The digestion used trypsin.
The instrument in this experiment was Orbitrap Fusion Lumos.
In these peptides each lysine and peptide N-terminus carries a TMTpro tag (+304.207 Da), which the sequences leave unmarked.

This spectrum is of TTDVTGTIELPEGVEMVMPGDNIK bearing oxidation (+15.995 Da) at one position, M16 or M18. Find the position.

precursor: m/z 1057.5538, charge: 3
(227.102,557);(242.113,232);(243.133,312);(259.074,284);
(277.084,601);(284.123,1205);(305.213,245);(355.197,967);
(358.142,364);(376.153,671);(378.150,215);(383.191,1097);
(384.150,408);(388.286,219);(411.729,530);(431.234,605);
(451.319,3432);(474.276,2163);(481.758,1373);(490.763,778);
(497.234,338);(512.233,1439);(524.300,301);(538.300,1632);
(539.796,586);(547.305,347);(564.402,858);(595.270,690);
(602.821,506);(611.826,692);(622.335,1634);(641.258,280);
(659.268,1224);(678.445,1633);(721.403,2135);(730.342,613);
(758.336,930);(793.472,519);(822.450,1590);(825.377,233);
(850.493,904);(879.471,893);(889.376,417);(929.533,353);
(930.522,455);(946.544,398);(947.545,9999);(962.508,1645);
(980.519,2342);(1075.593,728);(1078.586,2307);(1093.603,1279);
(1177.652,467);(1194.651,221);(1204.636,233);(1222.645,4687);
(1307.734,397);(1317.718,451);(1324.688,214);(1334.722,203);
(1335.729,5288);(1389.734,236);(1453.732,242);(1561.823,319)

Assigned site M16: TTDVTGTIELPEGVEM[Oxidation]VMPGDNIK. Ion(s) y7++ at 539.796, y7+ at 1078.586 and y8+ at 1177.652: match for M16, no match for M18.

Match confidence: 99%
Identified fragments: 451.32 = y1+ +K, 564.40 = y2+ +I, 678.45 = y3+ +N, 793.47 = y4+ +D, 850.49 = y5+ +G, 947.55 = y6+ +P, 474.28 = y6++, 1078.59 = y7+ +M, 539.80 = y7++, 1177.65 = y8+ +V, 1324.69 = y9+ +M[Oxidation], 1453.73 = y10+ +E, 622.34 = b3+ +TTD, 721.40 = b4+ +V, 822.45 = b5+ +T, 879.47 = b6+ +G, 980.52 = b7+ +T, 1093.60 = b8+ +I, 1222.65 = b9+ +E, 1335.73 = b10+ +L, 1561.82 = b12+ +PE, 929.53 = y6-H2O+, 930.52 = y6-NH3+, 1389.73 = y10-CH4SO+, 962.51 = b7-H2O+, 1075.59 = b8-H2O+, 1204.64 = b9-H2O+, 1317.72 = b10-H2O+, 1194.65 = a9+, 1307.73 = a10+, 227.10 = int(PE), 243.13 = int(IE), 259.07 = int(EM[Oxidation]-H2O), 277.08 = int(EM[Oxidation]), 284.12 = int(PEG), 358.14 = int(VEM[Oxidation]-H2O), 376.15 = int(VEM[Oxidation]), 378.15 = int(M[Oxidation]VM), 383.19 = int(PEGV), 384.15 = int(PGDN), 497.23 = int(PGDNI), 512.23 = int(PEGVE), 659.27 = int(PEGVEM[Oxidation]), 305.21 = cleaved tag